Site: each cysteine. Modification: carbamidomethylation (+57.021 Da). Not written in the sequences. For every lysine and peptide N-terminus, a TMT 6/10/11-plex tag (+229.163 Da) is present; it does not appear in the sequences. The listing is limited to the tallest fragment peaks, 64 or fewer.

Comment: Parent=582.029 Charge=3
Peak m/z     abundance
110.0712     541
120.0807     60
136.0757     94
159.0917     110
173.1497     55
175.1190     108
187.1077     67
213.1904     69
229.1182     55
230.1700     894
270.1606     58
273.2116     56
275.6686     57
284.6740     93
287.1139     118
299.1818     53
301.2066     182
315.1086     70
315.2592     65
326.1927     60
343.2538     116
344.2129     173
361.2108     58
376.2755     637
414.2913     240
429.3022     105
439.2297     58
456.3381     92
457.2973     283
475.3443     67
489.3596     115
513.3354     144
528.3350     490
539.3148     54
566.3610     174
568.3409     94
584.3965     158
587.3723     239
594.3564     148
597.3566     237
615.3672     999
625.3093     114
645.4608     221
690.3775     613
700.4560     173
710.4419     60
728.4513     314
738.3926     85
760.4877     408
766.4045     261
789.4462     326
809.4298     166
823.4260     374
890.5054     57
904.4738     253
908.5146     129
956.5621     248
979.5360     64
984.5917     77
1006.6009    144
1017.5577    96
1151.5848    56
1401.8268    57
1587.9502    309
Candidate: LLQVSVDDRLK
Match probability: 0.99
Lower-ranked matches: none
Theoretical neutral mass: 1743.0660 Da
Share of listed intensity explained: 23%
Backbone bonds with an ion: 7 of 10
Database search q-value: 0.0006
Organism: Homo sapiens
Neutral mass: 1743.065 Da
Order not fixed by the main ion series: V4-D7
Peak identities: intact tag (230.1700), y1 (376.2755), y4 (760.4877), y3 (645.4608), b3 (584.3965), b1 (343.2538), y2 (489.3596), b2 (456.3381), b7 (984.5917), a1 (315.2592), y10 (1401.8268)

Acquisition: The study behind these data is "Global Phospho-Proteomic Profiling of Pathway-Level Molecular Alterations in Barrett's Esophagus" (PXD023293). Origin (species): Homo sapiens. Sample conditions: material: esophageal biopsy; multiplexed: Barrett's esophagus, paired adjacent normal and non-Barrett's control biopsies. Digestion enzyme: trypsin. MS/MS acquired on Q Exactive HF-X. Where isotope peaks gave a fragment's charge, it was converted to its singly charged m/z.